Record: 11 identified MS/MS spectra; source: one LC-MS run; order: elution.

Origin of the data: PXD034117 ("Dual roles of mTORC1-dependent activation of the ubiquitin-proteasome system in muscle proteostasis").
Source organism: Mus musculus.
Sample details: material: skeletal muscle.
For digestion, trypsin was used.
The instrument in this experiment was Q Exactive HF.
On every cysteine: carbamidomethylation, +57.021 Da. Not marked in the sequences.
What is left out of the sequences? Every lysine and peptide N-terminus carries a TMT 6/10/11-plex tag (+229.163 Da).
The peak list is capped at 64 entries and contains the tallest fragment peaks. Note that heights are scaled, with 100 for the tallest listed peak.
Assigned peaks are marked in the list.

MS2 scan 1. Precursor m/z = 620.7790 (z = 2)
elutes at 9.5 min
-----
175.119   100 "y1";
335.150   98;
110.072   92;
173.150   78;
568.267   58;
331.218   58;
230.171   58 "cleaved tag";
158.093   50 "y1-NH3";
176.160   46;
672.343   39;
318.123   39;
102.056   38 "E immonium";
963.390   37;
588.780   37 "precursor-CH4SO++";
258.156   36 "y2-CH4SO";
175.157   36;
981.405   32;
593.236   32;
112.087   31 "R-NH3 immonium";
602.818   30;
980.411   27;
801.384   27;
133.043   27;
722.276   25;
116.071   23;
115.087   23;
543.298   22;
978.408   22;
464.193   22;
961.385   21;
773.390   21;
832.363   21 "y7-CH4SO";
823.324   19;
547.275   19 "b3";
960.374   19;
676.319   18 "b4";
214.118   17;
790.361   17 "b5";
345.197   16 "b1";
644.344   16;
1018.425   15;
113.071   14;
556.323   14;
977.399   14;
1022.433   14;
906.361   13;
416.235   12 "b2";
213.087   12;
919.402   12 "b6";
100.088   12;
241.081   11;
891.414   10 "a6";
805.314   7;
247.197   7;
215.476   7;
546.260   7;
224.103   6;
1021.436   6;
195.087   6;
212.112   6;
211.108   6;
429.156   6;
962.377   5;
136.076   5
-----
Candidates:
#1 DAMENEM[Oxidation]R, 90%
Error: +0.6 ppm

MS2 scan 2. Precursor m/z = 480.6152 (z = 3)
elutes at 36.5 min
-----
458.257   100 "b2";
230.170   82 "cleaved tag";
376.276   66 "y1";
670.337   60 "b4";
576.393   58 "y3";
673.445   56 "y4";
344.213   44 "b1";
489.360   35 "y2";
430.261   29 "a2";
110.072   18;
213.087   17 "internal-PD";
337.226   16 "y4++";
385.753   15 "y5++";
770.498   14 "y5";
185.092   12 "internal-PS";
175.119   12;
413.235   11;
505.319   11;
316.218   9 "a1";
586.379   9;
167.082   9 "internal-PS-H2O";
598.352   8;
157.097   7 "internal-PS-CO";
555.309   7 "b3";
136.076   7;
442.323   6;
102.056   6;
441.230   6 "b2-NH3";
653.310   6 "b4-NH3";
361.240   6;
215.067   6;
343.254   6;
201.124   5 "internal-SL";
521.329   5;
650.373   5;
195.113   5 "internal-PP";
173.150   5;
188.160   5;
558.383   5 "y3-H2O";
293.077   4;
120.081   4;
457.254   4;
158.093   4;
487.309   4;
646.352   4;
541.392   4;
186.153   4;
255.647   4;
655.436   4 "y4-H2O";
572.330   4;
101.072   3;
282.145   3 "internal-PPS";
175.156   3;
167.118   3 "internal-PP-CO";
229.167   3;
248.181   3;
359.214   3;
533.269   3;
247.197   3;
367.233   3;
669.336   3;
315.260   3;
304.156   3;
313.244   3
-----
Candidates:
#1 NNPDPPSLK, 99%
Error: +3.6 ppm

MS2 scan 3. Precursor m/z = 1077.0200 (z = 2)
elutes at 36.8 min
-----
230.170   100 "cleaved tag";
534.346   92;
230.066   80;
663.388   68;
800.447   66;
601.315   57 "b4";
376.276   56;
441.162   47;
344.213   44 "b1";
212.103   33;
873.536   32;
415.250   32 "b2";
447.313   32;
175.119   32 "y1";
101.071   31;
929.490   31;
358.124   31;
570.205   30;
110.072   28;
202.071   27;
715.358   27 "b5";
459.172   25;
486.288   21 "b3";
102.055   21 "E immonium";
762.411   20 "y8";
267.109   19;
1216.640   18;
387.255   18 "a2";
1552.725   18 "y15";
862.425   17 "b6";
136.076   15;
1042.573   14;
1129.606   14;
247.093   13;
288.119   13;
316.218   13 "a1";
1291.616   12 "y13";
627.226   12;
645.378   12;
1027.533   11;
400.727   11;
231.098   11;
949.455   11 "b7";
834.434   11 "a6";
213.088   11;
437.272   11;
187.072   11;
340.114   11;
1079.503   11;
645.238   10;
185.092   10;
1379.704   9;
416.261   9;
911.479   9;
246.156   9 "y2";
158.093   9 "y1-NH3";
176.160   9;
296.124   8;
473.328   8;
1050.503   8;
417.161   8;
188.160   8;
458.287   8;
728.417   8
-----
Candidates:
#1 NAADNFSEPSESSGAITAR, 99%
Error: +0.9 ppm

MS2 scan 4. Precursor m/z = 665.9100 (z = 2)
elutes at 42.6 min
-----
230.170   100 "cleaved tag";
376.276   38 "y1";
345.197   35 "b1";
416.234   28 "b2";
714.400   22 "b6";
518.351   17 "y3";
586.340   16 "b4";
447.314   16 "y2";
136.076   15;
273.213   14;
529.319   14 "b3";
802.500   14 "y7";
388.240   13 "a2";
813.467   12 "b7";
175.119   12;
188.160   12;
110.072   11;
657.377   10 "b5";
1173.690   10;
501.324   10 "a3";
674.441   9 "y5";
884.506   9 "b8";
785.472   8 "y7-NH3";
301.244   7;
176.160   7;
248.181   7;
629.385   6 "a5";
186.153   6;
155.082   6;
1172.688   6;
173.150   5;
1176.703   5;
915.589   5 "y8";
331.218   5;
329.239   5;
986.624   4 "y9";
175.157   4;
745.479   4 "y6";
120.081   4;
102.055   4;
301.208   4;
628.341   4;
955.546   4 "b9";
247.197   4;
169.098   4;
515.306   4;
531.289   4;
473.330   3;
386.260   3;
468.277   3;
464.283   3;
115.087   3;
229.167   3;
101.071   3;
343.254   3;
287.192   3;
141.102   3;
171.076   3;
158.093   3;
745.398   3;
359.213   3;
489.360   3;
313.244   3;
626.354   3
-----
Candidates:
#1 DALGAGVAAK, 99%
Error: +2.4 ppm

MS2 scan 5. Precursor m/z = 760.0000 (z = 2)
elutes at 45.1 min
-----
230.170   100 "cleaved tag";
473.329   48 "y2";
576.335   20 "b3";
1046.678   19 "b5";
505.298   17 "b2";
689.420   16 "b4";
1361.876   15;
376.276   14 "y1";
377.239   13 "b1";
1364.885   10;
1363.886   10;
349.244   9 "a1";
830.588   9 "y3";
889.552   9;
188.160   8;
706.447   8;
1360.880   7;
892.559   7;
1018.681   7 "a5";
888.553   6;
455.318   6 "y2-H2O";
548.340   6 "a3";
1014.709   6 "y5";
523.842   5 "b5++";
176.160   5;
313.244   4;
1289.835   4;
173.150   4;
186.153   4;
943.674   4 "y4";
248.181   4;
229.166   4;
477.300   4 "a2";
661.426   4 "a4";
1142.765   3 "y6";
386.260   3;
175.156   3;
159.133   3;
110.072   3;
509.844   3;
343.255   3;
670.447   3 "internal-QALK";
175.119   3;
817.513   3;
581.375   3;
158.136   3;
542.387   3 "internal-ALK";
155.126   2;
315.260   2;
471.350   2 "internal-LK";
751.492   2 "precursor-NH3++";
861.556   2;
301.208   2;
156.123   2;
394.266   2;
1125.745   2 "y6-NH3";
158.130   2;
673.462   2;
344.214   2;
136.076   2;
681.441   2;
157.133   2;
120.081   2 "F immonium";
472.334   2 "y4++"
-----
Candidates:
#1 FQALKPK, 90%
Error: -3.1 ppm

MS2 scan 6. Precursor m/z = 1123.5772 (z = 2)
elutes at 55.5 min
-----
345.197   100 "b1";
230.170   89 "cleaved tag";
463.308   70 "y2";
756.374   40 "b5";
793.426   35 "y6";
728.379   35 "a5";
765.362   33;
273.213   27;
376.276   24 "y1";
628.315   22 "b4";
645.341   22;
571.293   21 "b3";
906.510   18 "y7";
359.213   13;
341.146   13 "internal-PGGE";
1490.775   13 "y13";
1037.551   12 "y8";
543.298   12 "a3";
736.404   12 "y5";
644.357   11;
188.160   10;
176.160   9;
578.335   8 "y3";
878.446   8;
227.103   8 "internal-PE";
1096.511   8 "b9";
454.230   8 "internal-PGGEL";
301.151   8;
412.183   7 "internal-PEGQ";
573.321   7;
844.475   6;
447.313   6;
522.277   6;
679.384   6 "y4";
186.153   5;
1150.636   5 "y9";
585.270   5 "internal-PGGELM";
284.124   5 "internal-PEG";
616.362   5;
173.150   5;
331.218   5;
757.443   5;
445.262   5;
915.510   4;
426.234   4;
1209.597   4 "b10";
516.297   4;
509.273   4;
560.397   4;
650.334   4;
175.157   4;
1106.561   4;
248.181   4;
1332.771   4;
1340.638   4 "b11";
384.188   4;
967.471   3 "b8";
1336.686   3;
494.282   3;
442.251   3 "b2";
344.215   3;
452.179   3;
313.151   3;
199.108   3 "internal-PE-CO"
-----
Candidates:
#1 DPEGQPGGELMLGGTDSK, 99%
Error: +4.3 ppm

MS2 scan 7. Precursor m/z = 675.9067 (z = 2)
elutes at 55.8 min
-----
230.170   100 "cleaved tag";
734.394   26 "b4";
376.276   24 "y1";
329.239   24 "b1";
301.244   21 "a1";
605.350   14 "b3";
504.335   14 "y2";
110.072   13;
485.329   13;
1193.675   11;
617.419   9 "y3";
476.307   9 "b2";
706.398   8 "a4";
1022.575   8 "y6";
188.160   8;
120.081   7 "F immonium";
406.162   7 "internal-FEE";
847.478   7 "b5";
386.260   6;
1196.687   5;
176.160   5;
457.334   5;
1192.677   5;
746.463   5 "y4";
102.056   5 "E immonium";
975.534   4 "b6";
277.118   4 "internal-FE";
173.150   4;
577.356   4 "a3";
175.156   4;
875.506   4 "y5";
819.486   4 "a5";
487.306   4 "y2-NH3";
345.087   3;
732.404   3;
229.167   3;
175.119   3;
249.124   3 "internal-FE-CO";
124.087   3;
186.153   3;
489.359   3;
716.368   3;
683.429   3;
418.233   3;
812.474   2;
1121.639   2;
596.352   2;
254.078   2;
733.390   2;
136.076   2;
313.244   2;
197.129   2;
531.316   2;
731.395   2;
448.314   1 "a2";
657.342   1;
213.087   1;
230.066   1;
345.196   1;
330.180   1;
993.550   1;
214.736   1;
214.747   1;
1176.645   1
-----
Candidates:
#1 VFEEIQK, 99%
Error: +2.1 ppm

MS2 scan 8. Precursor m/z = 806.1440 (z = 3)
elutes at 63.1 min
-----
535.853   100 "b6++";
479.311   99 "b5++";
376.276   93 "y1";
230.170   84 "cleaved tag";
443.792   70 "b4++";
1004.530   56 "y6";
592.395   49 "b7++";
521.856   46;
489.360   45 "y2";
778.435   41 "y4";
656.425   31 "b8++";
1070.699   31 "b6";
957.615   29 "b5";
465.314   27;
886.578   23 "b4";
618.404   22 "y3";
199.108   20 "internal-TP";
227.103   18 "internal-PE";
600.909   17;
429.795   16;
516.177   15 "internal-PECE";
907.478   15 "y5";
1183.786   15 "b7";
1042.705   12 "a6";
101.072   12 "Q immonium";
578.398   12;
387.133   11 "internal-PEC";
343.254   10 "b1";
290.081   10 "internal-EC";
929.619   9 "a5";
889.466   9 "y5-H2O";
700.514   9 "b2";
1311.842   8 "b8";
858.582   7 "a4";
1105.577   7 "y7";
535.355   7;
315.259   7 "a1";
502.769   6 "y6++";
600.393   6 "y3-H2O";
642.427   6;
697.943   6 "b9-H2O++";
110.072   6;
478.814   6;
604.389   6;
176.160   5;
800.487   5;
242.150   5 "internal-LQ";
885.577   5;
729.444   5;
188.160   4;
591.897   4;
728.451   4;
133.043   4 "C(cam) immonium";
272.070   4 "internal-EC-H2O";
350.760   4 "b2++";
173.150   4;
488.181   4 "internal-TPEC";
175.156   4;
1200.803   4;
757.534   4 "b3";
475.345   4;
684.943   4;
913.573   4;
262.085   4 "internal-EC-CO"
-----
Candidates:
#1 LKGEALLQTPECEIK, 99%
Error: +3.6 ppm

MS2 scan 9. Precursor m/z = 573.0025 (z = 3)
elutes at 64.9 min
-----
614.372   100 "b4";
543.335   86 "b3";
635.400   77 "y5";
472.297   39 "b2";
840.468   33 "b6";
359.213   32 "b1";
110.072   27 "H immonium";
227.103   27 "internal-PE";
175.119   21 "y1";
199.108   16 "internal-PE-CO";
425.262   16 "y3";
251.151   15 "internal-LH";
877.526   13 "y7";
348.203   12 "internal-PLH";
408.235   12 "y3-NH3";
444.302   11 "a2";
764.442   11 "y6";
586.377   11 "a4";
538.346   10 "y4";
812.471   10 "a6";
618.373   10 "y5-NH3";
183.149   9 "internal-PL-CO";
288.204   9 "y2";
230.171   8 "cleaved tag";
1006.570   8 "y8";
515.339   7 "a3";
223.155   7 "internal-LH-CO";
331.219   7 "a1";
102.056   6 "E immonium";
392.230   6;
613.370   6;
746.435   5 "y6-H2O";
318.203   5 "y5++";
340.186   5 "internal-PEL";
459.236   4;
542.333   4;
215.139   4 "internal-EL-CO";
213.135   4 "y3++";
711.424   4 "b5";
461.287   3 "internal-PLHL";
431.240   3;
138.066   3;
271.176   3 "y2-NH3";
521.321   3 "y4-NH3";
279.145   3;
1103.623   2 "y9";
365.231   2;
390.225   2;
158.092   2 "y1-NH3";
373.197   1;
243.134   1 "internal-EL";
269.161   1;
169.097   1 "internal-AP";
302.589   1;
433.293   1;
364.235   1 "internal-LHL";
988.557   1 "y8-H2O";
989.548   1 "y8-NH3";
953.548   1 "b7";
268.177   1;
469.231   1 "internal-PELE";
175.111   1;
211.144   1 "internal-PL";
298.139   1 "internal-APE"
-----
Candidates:
#1 EIAAPELEPLHLR, 99%
Error: +4.9 ppm

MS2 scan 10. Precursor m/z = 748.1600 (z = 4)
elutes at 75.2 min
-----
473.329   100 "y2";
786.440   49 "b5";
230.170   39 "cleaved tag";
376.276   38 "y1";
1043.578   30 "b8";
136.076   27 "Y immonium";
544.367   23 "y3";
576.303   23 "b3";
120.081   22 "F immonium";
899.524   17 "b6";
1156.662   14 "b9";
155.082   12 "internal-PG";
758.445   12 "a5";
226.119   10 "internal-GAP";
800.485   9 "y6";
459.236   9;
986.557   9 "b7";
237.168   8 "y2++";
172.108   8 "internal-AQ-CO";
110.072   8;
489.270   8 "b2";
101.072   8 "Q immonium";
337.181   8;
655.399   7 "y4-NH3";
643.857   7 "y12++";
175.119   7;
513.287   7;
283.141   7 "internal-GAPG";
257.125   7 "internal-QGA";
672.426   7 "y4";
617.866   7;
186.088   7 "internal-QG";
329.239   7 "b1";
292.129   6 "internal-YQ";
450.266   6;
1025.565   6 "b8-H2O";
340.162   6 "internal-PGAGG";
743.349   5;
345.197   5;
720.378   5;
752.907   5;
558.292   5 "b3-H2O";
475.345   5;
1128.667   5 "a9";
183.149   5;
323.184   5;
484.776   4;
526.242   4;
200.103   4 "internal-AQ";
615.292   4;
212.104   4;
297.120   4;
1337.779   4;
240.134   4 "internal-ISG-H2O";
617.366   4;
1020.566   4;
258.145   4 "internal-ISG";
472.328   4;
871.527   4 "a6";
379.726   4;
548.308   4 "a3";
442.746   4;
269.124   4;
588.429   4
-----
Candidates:
#1 VCSPIISGLYQGAGAPGAGGFGAQAPK, 99%
Error: +7.1 ppm

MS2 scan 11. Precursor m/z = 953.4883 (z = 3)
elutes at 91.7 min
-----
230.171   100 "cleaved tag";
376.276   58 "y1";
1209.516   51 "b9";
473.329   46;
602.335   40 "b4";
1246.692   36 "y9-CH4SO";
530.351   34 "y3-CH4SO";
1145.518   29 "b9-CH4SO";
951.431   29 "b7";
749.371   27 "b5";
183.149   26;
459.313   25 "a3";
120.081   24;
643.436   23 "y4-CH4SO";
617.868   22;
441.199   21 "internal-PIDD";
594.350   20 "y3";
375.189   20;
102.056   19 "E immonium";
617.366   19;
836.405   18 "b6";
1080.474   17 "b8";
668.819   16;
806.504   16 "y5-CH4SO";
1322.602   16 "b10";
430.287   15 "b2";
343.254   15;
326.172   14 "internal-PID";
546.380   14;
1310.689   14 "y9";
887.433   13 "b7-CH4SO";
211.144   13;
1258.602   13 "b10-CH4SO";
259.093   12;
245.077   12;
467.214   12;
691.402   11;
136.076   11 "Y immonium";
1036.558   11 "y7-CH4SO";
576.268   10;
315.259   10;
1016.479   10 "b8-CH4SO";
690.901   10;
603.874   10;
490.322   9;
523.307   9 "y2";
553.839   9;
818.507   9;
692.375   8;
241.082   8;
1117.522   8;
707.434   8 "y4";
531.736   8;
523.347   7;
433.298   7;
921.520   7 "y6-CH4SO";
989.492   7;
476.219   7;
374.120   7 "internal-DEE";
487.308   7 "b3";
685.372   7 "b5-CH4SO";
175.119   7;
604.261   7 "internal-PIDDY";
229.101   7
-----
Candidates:
#1 SLGDM[Oxidation]SDEELLLPIDDYLAM[Oxidation]K, 99%
Error: +1.7 ppm